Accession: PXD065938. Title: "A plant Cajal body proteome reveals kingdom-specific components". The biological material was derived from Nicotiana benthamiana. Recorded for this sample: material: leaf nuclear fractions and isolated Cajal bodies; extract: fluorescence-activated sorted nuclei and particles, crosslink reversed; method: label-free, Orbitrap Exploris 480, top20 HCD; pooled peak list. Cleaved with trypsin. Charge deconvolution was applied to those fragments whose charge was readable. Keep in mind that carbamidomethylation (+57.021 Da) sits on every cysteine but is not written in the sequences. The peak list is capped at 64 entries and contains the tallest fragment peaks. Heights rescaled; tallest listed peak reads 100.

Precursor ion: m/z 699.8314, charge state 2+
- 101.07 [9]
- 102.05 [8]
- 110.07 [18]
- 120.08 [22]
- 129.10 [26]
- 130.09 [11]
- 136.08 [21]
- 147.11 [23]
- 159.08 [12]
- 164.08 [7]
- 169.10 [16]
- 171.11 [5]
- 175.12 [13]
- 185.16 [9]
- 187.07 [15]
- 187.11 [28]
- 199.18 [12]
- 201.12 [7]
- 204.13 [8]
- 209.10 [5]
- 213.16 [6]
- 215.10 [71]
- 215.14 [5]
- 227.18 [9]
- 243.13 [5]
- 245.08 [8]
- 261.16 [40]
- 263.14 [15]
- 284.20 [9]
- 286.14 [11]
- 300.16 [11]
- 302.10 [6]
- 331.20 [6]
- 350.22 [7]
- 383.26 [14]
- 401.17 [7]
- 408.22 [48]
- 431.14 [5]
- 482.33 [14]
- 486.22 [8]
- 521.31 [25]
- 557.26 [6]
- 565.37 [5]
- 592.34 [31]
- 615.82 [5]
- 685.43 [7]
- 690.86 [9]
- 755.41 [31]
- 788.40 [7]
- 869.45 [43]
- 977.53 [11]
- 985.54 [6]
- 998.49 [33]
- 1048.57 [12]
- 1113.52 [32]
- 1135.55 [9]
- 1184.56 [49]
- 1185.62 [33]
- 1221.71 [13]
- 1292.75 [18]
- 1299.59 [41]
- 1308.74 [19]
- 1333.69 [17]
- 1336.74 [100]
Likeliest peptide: VDADENYALFGGK - confident, 99%
Modifications: none
Elemental formula: C62H91N15O22
Calculated monoisotopic mass: 1397.6463 Da
Matched intensity: 57%
Neutral mass: 1397.648 Da
Order not shown by the fragments: none
Assignments:
imm E	102.05
imm F	120.08
y1-H2O	129.10
y1-NH3	130.09
imm Y	136.08
y1	147.11
internal-DA-CO	159.08
internal-DA	187.07
a2	187.11
y2	204.13
b2	215.10
internal-DE	245.08
y3	261.16
b3	286.14
internal-DAD	302.10
b4	401.17
y4	408.22
internal-DADE	431.14
y5	521.31
y6	592.34
y7	755.41
y8	869.45
y9	998.49
y10	1113.52
y11	1184.56
y12	1299.59